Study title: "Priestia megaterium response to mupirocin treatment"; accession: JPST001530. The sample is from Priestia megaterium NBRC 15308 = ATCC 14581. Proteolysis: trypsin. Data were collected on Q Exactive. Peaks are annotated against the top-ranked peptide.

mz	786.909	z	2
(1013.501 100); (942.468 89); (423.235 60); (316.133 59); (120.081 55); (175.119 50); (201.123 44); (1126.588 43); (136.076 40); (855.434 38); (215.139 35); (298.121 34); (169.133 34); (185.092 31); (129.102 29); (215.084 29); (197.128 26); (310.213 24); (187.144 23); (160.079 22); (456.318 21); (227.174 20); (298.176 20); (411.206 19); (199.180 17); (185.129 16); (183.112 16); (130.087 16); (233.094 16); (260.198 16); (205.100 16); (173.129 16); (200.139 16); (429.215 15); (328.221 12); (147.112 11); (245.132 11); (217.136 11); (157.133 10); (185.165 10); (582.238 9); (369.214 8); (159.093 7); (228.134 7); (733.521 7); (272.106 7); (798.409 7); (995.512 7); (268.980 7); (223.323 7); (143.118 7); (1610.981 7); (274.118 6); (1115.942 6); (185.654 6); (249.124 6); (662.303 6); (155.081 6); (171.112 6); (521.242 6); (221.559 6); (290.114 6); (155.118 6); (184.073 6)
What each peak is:
175.119: y1
423.235: y3
798.409: y6
855.434: y7
942.468: y8
1013.501: y9
1126.588: y10
233.094: b2
215.084: b2-H2O
316.133: b3-H2O
429.215: b4-H2O
205.100: a2
157.133: internal-LA-CO
185.129: internal-LA
187.144: internal-TL-CO
197.128: internal-TL-H2O
199.180: internal-LL-CO
215.139: internal-TL
227.174: internal-LL
249.124: internal-TF
310.213: internal-TLL-H2O
328.221: internal-TLL
120.081: Imm-F
Possible peptides: {"MTTLLASGFLDTFR": "secure"}
Elemental formula: C71H113N17O21S; Monoisotopic mass: 1571.8018 Da; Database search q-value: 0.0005; Protein: Exodeoxyribonuclease III (xth, A0A0B6AP51); Position in protein: 173-186; Protein's organism: Priestia megaterium; Observed mass: 1571.803 Da; Order taken from the database: M1-T2, T3-L4, F9-D11, T12-F13